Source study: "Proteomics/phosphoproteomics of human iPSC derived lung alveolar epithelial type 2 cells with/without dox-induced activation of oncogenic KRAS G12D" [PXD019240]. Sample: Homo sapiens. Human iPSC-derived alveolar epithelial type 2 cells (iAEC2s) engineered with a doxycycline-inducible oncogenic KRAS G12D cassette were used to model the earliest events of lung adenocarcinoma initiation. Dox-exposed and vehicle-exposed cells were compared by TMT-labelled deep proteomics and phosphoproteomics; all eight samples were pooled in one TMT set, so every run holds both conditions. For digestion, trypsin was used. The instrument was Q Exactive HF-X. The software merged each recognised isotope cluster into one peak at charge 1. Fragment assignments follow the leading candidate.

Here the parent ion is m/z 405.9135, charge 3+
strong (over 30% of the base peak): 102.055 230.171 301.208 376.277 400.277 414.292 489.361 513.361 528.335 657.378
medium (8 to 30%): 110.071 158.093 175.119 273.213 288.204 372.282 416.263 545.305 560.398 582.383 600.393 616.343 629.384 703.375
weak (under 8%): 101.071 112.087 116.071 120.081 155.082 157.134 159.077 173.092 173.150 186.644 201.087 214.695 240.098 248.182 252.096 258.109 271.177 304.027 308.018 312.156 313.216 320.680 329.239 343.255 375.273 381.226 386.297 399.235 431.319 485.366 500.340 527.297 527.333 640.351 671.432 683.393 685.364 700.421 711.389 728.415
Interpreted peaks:
101.07	Imm-Q
102.06	Imm-E
112.09	Imm-R-NH3
158.09	y1-NH3
159.08	int. SA
173.09	int. AE-CO
175.12	y1
201.09	int. AE
230.17	cleaved tag
240.10	int. EQ-H2O
258.11	int. EQ
271.18	y2-NH3
273.21	a1
288.20	y2
301.21	b1
372.28	a2
399.24	y3-NH3
400.28	b2
416.26	y3
485.37	a3
513.36	b3
527.30	y4-H2O
545.31	y4
582.38	b4-H2O
600.39	b4
616.34	y5
671.43	b5
685.36	y6-H2O
703.38	y6
Sequences that fit:
1) [TMT6plex]-AVLSAEQLR	99%
Modified residues: a TMT 6/10/11-plex tag on the N-terminus; Chemical formula: C50[13C]4H95N14[15N]O16; Calculated mass: 1214.7186 Da; Share of listed intensity explained: 54%; Protein: Serpin H1 (SERPINH1, P50454); Protein's organism: Homo sapiens; Neutral mass: 1214.719 Da